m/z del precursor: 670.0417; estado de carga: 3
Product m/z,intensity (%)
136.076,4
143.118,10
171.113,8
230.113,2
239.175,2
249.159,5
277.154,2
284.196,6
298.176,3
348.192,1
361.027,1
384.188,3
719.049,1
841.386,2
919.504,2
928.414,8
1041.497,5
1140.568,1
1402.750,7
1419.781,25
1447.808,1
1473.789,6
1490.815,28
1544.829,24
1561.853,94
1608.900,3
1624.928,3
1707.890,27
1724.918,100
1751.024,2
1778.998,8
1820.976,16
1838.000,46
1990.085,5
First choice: GILYAAPQLRSIRGQPGPN
How sure: 90%
Lower-ranked matches: none close
Modified residues: none
Share of listed intensity explained: 93%
Backbone bonds with an ion: 7 of 18
Peak annotations: 230.11 -> y2, 384.19 -> y4, 1419.78 -> y13, 1490.82 -> y14, 1561.85 -> y15, 1724.92 -> y16, 1838.00 -> y17, 919.50 -> y17(2+), 171.11 -> b2, 284.20 -> b3, 1624.93 -> b15, 1779.00 -> b17, 1402.75 -> y13-NH3, 1473.79 -> y14-NH3, 1544.83 -> y15-NH3, 1707.89 -> y16-NH3, 1820.98 -> y17-NH3, 143.12 -> a2, 249.16 -> internal LY-CO, 277.15 -> internal LY, 348.19 -> internal LYA, 136.08 -> Y immonium

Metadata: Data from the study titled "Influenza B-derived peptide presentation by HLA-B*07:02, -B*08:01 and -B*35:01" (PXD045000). Material from Homo sapiens was analysed. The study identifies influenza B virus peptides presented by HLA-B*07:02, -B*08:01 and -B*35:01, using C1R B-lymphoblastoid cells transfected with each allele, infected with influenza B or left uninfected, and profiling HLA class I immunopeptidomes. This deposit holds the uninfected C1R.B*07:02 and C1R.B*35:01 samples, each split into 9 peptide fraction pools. The sample: strain: C1R.B*07:02; material: B-lymphoblastoid cells; genotype: transfected with HLA-B*07:02; treatment: uninfected; extract: HLA class I peptides immunopurified with W6/32 antibody; fraction: pool 9. The analysis was done without digesting the sample with a protease. Data acquired on Q Exactive.